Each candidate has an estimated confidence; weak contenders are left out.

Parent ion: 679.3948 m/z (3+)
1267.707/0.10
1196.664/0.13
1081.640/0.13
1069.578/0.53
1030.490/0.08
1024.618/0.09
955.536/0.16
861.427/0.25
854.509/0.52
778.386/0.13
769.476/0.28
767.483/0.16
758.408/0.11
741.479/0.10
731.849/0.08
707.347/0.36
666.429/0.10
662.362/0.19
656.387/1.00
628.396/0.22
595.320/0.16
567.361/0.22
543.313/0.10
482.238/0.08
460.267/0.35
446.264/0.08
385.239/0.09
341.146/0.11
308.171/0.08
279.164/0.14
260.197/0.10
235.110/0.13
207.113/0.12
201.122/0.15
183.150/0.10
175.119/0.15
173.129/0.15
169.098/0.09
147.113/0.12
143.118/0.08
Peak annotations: y1 = 147.11 | y2 = 260.20 | y5 = 567.36 | y6 = 666.43 | y7 = 767.48 | y8 = 854.51 | y10 = 1024.62 | y11 = 1081.64 | y12 = 1196.66 | y13 = 1267.71 | b4 = 460.27 | b5²⁺ = 279.16 | b6 = 656.39 | b7 = 769.48 | b7²⁺ = 385.24 | b9 = 955.54 | b11 = 1069.58 | a6 = 628.40 | a7 = 741.48 | IS-CO internal = 173.13 | IS internal = 201.12 | GHI internal = 308.17
Putative IDs:
  RFGVPVIADGGISTVGHIIK, almost certain
Formula: C93H154N26O25 | Calculated mass: 2035.1578 Da | Error: +2.3 ppm | Matched intensity: 67% | From protein: IMP dehydrogenase/GMP reductase domain-containing protein (DPMN_121150, A0A9D4GLV9) | Protein positions: 149-168 | Protein's organism: Dreissena polymorpha | Neutral mass: 2035.163 Da | Order not fixed by the main ion series: R1-V4, G16-I18

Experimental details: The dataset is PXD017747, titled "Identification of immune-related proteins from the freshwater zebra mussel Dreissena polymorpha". The sample originates from Dreissena polymorpha. Hemolymph centrifuged into hemocytes (Tri-reagent extraction) and plasma (acetone precipitation); short SDS-PAGE migration, single band, trypsin digestion; nanoLC C18 90 min gradient, Q Exactive HF data-dependent Top20, spectral counting. Proteins were digested with trypsin. The mass spectrometer was Q Exactive HF.